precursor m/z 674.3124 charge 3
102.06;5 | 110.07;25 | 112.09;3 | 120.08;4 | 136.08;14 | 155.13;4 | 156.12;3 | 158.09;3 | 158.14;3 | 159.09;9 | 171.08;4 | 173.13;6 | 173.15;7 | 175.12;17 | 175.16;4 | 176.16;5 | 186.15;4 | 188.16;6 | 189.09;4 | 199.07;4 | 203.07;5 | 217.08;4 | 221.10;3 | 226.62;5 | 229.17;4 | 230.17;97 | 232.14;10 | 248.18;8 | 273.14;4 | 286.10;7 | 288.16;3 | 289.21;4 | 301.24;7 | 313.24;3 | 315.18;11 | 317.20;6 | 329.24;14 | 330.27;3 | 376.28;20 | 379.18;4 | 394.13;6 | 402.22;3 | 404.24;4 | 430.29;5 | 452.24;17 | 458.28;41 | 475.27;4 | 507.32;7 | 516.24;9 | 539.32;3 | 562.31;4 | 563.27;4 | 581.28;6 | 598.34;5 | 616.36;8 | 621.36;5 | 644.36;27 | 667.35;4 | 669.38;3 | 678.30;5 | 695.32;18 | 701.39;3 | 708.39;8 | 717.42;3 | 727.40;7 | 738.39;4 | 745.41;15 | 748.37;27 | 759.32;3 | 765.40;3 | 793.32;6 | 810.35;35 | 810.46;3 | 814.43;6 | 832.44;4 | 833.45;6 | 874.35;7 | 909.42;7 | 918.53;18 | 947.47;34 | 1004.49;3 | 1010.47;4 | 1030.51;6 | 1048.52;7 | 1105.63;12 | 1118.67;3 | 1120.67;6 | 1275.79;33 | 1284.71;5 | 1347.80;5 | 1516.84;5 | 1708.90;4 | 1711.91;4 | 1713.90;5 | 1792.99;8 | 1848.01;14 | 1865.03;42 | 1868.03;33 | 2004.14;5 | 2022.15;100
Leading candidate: [+229.1629]-VEWTSDTVDNEHM[+15.9949]GR
Certainty: 99%
Not ruled out: none found
Formula: C81[13C]4H130N23[15N]O31S
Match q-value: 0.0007
Organism: Homo sapiens
Explained peaks:
102.06	imm(E)
110.07	imm(H)
112.09	imm(R-NH3)
158.09	y1-NH3
159.09	imm(W)
175.12	y1
230.17	intact tag
232.14	y2
301.24	a1
315.18	y3-CH4SO
329.24	b1
379.18	y3
430.29	a2
452.24	y4-CH4SO
458.28	b2
516.24	y4
581.28	y5-CH4SO
644.36	b3
695.32	y6-CH4SO
717.42	a4
727.40	b4-H2O
745.41	b4
759.32	y6
810.35	y7-CH4SO
814.43	b5-H2O
832.44	b5
874.35	y7
909.42	y8-CH4SO
947.47	b6
1010.47	y9-CH4SO
1030.51	b7-H2O
1048.52	b7

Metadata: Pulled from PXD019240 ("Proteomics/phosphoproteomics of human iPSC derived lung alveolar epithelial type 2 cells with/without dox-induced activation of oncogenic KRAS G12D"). Taxon: Homo sapiens. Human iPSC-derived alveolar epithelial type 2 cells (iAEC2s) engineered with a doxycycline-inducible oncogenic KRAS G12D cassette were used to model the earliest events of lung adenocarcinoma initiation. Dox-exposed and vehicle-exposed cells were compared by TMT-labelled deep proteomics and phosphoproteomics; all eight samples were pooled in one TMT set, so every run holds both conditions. Sample conditions: strain: iPSC line with NKX2-1 GFP and SFTPC tdTomato reporters; material: iPSC-derived alveolar epithelial type 2 cells; genotype: doxycycline-inducible KRAS G12D in AAVS1; extract: whole proteome; tmt mix: doxycycline vs vehicle. Proteins were digested with trypsin. The instrument in this experiment was Q Exactive HF-X. Fragment m/z values are singly charged equivalents where a charge could be assigned, and as recorded otherwise.